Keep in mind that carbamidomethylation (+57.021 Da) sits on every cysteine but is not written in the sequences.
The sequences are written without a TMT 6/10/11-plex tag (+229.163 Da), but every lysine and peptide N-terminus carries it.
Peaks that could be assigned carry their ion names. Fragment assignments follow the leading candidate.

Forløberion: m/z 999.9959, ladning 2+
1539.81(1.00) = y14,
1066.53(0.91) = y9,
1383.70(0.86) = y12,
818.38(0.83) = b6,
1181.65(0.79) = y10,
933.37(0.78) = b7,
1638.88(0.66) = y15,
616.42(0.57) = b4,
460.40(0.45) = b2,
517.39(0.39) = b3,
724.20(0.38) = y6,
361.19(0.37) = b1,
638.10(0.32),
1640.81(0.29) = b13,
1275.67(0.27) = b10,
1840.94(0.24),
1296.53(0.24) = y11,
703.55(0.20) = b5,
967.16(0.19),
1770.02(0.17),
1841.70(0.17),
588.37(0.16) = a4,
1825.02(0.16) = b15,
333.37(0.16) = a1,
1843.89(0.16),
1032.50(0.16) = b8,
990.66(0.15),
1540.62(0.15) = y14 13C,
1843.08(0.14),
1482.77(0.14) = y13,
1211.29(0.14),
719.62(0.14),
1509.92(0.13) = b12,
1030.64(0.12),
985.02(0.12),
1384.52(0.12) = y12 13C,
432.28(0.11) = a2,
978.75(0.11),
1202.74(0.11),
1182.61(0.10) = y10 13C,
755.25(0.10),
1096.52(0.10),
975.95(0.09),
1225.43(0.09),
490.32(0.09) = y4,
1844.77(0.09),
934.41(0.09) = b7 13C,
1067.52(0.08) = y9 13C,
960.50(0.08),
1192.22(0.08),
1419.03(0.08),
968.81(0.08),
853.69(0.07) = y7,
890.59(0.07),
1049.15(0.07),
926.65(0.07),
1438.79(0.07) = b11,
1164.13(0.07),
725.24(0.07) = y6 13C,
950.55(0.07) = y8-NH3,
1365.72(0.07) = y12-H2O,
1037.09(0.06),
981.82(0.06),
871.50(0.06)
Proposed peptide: MVGVSDDVNEYAMALR, 99%
Modifications: only the fixed ones
Formula: C82[13C]4H140N21[15N]O28S2
Precursor mass error: +1.0 ppm
Share of listed intensity explained: 76%
Bond coverage: 14 of 15
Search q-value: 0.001

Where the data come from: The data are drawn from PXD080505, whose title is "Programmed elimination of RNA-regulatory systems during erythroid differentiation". Species in the dataset: Homo sapiens and Mus musculus. Recorded for this sample: material: sorted blood reticulocytes; method: TMT multiplexed, SPS-MS3 with FAIMS; fraction: BPRP fraction 03. The digesting enzyme was trypsin. Which fragmentation method? CID. Expect fragment mass errors of up to 0.5 m/z.